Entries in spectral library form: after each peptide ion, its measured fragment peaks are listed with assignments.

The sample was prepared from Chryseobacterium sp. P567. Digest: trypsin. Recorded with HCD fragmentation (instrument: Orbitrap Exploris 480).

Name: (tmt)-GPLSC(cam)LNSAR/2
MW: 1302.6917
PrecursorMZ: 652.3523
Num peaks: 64
112.087 7 Imm-R-NH3
112.112 11
133.043 9 Imm-C(cam)
158.092 15 y1-NH3
175.119 49 y1
183.113 5
188.160 8
197.128 6
200.139 22
202.077 22
211.108 5
218.150 6
225.196 20
228.134 12
229.128 8 y2-NH3
230.170 74 intact tag
246.156 6 y2
248.180 6
253.191 7
259.197 12 a1
287.191 35 b1
315.259 9
316.162 7 y3-NH3
343.254 24
357.177 8
363.694 5
376.275 17
430.204 9 y4-NH3
469.333 11 a3
497.328 20 b3
511.378 6
520.772 6
528.837 6
539.375 27
560.316 6 y5
566.351 6 b4-H2O
581.306 5
584.359 19 b4
592.294 6
606.847 9
624.464 8
631.340 5
637.349 6
643.347 20 prec-H2O²⁺
643.840 13 prec-NH3²⁺
649.372 7
716.394 10 a5
720.346 7 y6
744.391 38 b5
807.377 17 y7
829.482 7 a6
857.474 21 b6
920.459 6 y8
922.463 6
971.517 23 b7
1017.513 38 y9
1051.513 7
1058.549 14 b8
1074.533 36
1076.561 5
1128.547 11
1129.564 16
1145.570 49
1146.570 100
Confidence: 0.99